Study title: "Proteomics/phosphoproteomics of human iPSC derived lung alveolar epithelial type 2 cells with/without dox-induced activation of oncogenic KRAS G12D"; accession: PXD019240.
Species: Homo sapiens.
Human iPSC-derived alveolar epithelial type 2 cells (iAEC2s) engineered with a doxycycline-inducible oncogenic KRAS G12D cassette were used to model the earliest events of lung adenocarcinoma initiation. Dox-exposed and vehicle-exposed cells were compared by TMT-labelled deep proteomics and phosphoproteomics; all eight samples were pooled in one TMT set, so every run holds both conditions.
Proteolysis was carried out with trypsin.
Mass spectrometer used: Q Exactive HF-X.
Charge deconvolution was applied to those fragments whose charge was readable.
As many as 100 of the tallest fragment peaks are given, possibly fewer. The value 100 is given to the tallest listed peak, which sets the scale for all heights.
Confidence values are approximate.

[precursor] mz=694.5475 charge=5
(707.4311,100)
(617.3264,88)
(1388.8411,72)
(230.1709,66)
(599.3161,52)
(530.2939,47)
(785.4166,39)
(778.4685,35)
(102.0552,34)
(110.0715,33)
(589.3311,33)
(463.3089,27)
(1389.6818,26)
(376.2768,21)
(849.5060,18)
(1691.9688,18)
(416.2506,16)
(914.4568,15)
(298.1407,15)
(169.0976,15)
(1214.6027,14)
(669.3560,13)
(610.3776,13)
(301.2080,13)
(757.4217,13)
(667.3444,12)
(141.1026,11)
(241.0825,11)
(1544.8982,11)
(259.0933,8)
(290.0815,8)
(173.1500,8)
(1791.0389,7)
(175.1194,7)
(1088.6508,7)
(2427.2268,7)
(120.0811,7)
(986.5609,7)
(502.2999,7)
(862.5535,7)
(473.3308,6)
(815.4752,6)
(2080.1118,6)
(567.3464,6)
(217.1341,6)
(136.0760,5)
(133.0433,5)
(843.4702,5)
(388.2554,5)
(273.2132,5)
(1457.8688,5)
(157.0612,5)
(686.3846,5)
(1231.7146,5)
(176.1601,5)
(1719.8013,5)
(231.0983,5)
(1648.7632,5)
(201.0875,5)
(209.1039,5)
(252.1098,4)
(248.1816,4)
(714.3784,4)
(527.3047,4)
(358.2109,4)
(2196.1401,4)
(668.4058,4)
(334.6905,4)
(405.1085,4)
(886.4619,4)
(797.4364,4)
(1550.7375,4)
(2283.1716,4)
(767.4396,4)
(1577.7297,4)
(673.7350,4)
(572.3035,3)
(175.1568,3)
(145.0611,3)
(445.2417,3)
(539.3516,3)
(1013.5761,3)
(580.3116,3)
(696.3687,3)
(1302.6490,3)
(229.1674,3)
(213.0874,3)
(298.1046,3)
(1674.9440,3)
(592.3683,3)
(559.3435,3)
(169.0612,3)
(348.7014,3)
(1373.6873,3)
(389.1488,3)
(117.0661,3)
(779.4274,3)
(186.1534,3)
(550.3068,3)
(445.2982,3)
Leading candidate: [+229.1629]-WNSPAEEGSSDC[+57.0215]EVFSK[+229.1629]NHAAPFSK[+229.1629]
Match confidence: 0.99
Mods: a TMT 6/10/11-plex tag on the N-terminus, carbamidomethylation on C12, a TMT 6/10/11-plex tag on K17 and a TMT 6/10/11-plex tag on K25
Formula: C144[13C]12H233N36[15N]3O48S
Calculated mass: 3467.7025 Da
Precursor mass error: -0.4 ppm
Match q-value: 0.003
Taxon: Homo sapiens
Measured neutral mass: 3467.701 Da
Residues whose order the peaks leave open: E7-D11, C12-E13, K17-N18
Annotation: 102.0552 -> immonium E, 110.0715 -> immonium H, 117.0661 -> int. GS-CO, 120.0811 -> immonium F, 133.0433 -> immonium C(cam), 141.1026 -> int. PA-CO, 145.0611 -> int. GS, 169.0976 -> int. PA, 201.0875 -> int. AE, 209.1039 -> int. HA, 230.1709 -> cleaved tag, 231.0983 -> int. EE-CO, 241.0825 -> int. EE-H2O, 252.1098 -> int. NH, 259.0933 -> int. EE, 290.0815 -> int. C[+57.0215]E, 298.1407 -> int. PAE, 376.2768 -> y1, 388.2554 -> a1, 389.1488 -> int. C[+57.0215]EV, 405.1085 -> int. DC[+57.0215]E, 416.2506 -> b1, 445.2982 -> y2-H2O, 463.3089 -> y2, 502.2999 -> a2, 530.2939 -> b2, 559.3435 -> int. SK[+229.1629]N, 589.3311 -> a3, 592.3683 -> y3-H2O, 599.3161 -> b3-H2O, 610.3776 -> y3, 617.3264 -> b3, 686.3846 -> a4, 696.3687 -> b4-H2O, 707.4311 -> y4, 714.3784 -> b4, 757.4217 -> a5, 778.4685 -> y5, 785.4166 -> b5, 849.5060 -> y6, 886.4619 -> a6, 914.4568 -> b6, 986.5609 -> y7, 1457.8688 -> y9, 1544.8982 -> y10, 1674.9440 -> y11-NH3, 1691.9688 -> y11, 1791.0389 -> y12, 2080.1118 -> y14